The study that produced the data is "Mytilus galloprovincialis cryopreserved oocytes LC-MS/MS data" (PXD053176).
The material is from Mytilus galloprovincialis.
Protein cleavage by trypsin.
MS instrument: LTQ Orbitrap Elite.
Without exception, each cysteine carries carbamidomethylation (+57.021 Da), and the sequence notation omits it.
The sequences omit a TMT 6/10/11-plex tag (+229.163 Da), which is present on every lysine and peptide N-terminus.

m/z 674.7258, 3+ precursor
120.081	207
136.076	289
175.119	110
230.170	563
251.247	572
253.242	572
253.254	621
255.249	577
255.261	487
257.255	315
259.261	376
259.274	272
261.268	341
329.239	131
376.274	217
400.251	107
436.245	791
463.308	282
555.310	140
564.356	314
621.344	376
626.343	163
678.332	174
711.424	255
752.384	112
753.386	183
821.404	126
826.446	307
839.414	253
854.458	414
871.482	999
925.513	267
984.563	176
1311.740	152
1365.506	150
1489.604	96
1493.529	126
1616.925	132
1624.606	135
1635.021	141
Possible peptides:
1) GREALDIIVDFTSK (almost certain)
Molecular formula: C85[13C]8H154N20[15N]2O27; Theoretical neutral mass: 2021.1563 Da; Bond coverage: 8 of 13; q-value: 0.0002; Organism: Mytilus galloprovincialis; Neutral mass: 2021.156 Da
Peak annotations:
* 120.08 = imm F
* 230.17 = cleaved tag
* 376.27 = y1
* 436.25 = b6++
* 463.31 = y2
* 555.31 = b3-NH3
* 564.36 = y3
* 626.34 = b4-NH3
* 711.42 = y4
* 826.45 = y5
* 854.46 = b6-NH3
* 871.48 = b6
* 925.51 = y6
* 984.56 = b7
* 1311.74 = b10